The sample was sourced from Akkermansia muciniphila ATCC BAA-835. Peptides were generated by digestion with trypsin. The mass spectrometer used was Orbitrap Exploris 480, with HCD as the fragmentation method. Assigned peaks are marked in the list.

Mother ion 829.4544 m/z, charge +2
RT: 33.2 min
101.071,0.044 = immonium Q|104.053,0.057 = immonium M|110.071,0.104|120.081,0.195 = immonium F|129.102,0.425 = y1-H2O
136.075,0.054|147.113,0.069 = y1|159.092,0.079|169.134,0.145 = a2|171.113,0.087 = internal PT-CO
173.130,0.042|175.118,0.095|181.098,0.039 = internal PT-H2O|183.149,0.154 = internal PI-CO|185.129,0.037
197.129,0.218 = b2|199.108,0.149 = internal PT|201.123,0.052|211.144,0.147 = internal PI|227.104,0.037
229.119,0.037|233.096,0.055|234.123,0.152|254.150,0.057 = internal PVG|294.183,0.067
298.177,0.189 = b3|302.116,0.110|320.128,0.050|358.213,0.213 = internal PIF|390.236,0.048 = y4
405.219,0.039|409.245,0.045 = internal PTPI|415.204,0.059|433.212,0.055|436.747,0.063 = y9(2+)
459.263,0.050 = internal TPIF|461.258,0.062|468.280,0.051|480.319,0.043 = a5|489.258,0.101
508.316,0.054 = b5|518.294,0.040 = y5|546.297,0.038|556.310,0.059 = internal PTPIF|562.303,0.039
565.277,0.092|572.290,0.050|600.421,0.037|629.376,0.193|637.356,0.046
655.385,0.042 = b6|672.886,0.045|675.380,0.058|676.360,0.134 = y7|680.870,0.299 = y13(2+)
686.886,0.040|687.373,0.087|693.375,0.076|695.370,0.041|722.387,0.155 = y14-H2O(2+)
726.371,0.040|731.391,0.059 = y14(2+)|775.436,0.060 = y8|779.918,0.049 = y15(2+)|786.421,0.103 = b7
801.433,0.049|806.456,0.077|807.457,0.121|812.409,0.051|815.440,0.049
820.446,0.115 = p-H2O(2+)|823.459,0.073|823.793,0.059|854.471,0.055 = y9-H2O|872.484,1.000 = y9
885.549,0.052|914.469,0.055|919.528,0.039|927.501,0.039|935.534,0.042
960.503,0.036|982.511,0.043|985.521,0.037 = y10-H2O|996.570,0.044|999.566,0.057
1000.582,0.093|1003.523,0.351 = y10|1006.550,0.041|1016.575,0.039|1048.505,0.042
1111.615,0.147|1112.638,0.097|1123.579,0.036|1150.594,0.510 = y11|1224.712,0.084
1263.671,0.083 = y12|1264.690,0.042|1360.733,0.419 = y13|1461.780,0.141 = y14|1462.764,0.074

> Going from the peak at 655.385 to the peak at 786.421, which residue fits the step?
The gap comes to 131.036. The residue that fits is methionine (M), residue mass 131.040.

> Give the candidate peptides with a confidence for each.
VPTPIFMPVGTQGSVK
Chance of being right: 0.99